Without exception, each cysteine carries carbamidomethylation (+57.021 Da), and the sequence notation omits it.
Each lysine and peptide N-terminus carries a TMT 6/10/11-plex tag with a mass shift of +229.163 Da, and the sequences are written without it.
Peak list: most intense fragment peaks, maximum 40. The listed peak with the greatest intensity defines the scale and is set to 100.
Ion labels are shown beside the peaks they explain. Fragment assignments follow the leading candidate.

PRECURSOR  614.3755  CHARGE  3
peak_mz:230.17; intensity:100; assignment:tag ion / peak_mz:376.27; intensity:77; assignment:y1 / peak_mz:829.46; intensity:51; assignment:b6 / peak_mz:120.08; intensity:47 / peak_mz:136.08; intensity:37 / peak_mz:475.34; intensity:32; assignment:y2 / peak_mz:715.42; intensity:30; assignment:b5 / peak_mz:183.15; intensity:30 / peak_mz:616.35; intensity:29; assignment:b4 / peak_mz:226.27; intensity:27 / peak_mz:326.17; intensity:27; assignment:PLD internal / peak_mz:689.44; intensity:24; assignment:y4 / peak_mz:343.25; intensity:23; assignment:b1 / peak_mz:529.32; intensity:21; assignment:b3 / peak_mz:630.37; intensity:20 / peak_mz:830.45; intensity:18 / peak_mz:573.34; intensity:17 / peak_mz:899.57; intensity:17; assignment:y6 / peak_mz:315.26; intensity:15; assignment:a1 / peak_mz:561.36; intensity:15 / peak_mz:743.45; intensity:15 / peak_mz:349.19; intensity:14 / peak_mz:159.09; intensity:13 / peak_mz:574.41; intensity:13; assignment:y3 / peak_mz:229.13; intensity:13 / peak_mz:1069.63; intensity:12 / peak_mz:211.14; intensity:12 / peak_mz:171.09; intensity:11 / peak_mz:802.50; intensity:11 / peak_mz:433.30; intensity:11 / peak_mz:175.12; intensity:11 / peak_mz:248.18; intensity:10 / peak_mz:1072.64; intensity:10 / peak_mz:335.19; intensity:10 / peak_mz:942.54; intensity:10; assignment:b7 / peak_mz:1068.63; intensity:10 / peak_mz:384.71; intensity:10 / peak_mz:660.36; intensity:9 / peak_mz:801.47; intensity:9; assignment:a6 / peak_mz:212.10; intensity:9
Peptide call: IADSVNLPLDVVK (almost certain, 99%)
Molecular formula: C78[13C]8H147N17[15N]2O24
Error: -1.6 ppm
Share of listed intensity explained: 54%
Bond coverage: 10 of 12
Source protein: Zinc finger E-box-binding homeobox 1 (ZEB1, P37275)
Location: 614-626
Precursor neutral mass: 1840.105 Da

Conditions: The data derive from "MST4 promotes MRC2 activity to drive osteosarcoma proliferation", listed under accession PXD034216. Sampled organism(s): Homo sapiens. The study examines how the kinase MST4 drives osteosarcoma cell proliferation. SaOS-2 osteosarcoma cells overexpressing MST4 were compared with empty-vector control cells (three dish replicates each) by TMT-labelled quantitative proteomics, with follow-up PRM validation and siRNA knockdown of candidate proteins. For digestion, trypsin was used. Peptides were fragmented with HCD and the spectra were recorded on Orbitrap Fusion.